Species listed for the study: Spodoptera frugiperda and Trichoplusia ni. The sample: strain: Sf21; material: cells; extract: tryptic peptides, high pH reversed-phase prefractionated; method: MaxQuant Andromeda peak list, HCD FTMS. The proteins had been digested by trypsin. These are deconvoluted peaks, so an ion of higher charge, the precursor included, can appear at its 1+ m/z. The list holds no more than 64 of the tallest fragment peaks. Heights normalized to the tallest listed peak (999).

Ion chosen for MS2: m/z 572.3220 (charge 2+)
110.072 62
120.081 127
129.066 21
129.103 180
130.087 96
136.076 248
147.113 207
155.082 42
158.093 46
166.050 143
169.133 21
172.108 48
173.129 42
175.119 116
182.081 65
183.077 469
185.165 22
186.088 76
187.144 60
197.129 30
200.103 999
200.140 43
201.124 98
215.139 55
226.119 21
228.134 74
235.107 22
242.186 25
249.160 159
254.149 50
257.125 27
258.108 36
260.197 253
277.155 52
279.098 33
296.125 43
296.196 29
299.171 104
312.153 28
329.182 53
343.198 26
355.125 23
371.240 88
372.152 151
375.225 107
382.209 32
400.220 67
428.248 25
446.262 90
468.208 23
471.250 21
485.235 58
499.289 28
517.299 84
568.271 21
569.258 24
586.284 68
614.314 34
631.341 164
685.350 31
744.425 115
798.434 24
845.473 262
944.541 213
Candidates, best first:
* AQVTLNAADIK, probability 0.99
Share of listed intensity explained: 72%
Assigned peaks: 129.103 (y1-H2O); 130.087 (y1-NH3); 147.113 (y1); 158.093 (NA-CO internal); 172.108 (a2); 173.129 (VT-CO internal); 183.077 (b2-NH3); 186.088 (NA internal); 187.144 (TL-CO internal); 197.129 (TL-H2O internal); 200.103 (b2); 200.140 (QV-CO internal); 201.124 (VT internal); 215.139 (TL internal); 228.134 (QV internal); 242.186 (y2-H2O); 257.125 (NAA internal); 258.108 (AAD internal); 260.197 (y2); 299.171 (b3); 329.182 (QVT internal); 372.152 (NAAD internal); 375.225 (y3); 382.209 (b4-H2O); 400.220 (b4); 428.248 (y4-H2O); 446.262 (y4); 499.289 (y5-H2O); 517.299 (y5); 614.314 (y6-NH3); 631.341 (y6); 744.425 (y7); 845.473 (y8); 944.541 (y9)